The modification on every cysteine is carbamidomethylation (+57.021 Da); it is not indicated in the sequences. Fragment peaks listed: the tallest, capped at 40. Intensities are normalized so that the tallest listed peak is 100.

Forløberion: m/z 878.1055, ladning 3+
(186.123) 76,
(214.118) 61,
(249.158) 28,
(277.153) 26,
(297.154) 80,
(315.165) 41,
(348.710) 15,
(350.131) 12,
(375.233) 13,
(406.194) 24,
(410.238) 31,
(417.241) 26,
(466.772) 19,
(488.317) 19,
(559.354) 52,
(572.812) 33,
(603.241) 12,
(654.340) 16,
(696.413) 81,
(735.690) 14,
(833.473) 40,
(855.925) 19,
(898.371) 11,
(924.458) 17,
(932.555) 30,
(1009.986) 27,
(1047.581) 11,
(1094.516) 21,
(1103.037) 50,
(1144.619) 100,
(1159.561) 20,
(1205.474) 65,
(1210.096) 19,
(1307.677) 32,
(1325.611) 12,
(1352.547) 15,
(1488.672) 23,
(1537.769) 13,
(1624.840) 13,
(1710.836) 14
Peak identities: 375.233 y3, 488.317 y4, 559.354 y5, 696.413 y6, 348.710 y6++, 833.473 y7, 417.241 y7++, 466.772 y8++, 1047.581 y9, 1144.619 y10, 572.812 y10++, 1307.677 y11, 654.340 y11++, 1710.836 y15, 855.925 y15++, 924.458 y16++, 1009.986 y18++, 1103.037 y19++, 1159.561 y20++, 1210.096 y21++, 214.118 b2, 315.165 b3, 1325.611 b12, 1488.672 b13, 1094.516 y19-NH3++, 297.154 b3-H2O, 410.238 b4-H2O, 186.123 a2
Sequence: NVTIWGNHSSTQYPDVHHAIVTR, 99%
Mods: none
Calculated mass: 2631.2942 Da
Backbone bonds with an ion: 15 of 22
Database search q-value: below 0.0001
Protein: Malate dehydrogenase (mdh1aa, A0A8M1P861)
Location: 180-202
Protein's organism: Danio rerio
Precursor neutral mass: 2631.295 Da
Residues whose order the peaks leave open: N1-V2, G6-N7, S9-Q12, V21-R23

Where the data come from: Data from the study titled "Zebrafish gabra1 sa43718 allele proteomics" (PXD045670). The sample was obtained from Danio rerio. The sample: material: whole brain homogenate. Proteolysis was carried out with trypsin. Measurements were performed with Q Exactive as the instrument.